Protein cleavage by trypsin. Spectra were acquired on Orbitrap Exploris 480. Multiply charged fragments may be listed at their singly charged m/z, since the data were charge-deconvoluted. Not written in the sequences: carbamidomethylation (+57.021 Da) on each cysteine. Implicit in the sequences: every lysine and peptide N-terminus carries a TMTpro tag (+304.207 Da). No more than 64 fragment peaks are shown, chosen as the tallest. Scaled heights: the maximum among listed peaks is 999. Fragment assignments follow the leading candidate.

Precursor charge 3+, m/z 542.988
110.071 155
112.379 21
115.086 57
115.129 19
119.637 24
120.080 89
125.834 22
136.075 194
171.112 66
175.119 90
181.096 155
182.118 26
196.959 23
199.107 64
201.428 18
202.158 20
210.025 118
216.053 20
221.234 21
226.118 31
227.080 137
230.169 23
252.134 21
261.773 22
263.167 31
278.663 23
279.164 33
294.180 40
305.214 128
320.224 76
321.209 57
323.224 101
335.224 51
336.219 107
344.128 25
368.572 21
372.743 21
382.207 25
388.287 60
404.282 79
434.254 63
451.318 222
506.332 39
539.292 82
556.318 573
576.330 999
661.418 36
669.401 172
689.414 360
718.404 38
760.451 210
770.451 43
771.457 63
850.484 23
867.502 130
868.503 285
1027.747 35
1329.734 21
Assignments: 576.330: b3, 556.318: y5, 689.414: b4, 760.451: b5, 669.401: y6, 181.096: internal PT-H2O, 867.502: y8, 305.214: intact tag, 175.119: y1, 539.292: y5-NH3, 404.282: b1, 171.112: internal PT-CO, 199.107: internal PT, 434.254: y8²⁺, 770.451: y7, 661.418: a4, 226.118: internal PQ, 382.207: internal PQGV, 278.663: y5²⁺, 850.484: y8-NH3
Possible peptides:
* VGDIAPTLPQGVR: 99%
Modifications: only the fixed ones | Elemental formula: C66[13C]7H124N18[15N]2O21 | Theoretical neutral mass: 1625.9425 Da | Explained intensity: 59% | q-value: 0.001